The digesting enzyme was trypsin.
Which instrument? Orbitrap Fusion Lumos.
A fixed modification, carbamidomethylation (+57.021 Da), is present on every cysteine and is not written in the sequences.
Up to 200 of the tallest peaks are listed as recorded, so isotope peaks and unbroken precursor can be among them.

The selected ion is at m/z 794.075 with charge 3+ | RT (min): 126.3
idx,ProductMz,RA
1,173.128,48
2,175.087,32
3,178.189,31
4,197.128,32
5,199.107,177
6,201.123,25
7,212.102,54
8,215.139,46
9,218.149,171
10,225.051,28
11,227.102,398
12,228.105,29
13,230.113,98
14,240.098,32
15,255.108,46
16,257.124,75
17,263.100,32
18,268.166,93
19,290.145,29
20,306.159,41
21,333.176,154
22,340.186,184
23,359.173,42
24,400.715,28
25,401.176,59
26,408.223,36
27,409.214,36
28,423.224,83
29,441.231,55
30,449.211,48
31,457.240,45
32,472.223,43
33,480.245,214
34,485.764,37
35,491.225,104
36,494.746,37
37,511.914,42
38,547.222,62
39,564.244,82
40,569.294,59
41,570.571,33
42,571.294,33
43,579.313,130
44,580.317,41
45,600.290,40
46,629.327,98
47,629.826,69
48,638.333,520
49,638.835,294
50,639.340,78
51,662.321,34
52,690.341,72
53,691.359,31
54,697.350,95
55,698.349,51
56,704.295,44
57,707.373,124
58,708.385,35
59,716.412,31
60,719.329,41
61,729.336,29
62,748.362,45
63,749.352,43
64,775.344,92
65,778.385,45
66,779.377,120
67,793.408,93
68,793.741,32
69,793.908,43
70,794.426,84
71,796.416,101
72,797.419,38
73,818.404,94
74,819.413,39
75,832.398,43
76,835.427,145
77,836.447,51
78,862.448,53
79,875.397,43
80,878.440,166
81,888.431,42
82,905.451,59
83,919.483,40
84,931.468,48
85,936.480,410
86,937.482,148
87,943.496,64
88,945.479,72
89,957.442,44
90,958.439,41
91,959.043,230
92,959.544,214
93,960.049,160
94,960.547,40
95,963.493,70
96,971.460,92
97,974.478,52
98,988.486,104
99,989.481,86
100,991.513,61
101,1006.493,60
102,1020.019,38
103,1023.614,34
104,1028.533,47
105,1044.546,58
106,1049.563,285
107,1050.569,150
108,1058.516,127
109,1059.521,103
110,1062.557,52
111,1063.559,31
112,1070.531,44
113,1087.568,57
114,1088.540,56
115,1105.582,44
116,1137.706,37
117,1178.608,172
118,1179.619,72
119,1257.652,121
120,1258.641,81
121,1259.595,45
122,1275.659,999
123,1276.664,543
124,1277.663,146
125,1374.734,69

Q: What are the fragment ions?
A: 197.13 internal VP, 199.11 internal PE-CO, 201.12 y2-NH3, 212.10 internal TQ-H2O, 215.14 internal LT, 218.15 y2, 227.10 internal PE, 228.11 internal PE isotope, 230.11 internal TQ, 255.11 b3-H2O, 257.12 internal QQ, 333.18 y3, 340.19 internal PEL, 401.18 b4, 409.21 y7-H2O++, 449.21 internal QYR[Deamidated], 457.24 internal TQQV, 480.25 y4, 494.75 b9-H2O++, 547.22 b5-NH3, 564.24 b5, 569.29 internal PELTQ, 579.31 y5, 580.32 y5 isotope, 629.33 y11-H2O++, 629.83 y11-H2O++ isotope, 638.33 y11++, 638.84 y11++ isotope, 639.34 y11++ 2nd isotope, 690.34 y6-NH3, 697.35 internal PELTQQ, 698.35 internal PELTQQ isotope, 704.30 b6-NH3, 707.37 y6, 775.34 b7-NH3, 818.40 y7-NH3, 819.41 y7-NH3 isotope, 835.43 y7, 888.43 b8-NH3, 905.45 b8, 936.48 y8, 937.48 y8 isotope, 988.49 b9-H2O, 989.48 b9-H2O isotope, 1006.49 b9, 1049.56 y9, 1050.57 y9 isotope, 1087.57 b10-H2O, 1088.54 b10-NH3, 1105.58 b10, 1178.61 y10, 1179.62 y10 isotope, 1257.65 y11-H2O, 1275.66 y11, 1276.66 y11 isotope, 1277.66 y11 2nd isotope, 1374.73 y12

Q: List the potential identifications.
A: GSQQYR[Deamidated]ALTVPELTQQVFDAK, 0.90

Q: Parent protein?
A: Tubulin beta chain (TUBB, P07437), residues 277 to 297.

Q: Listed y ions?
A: y2, y3, y4, y5, y6, y7, y8, y9, y10, y11 and y12.

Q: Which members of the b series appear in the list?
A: b4, b5, b8, b9 and b10.

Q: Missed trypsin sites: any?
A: Zero missed sites.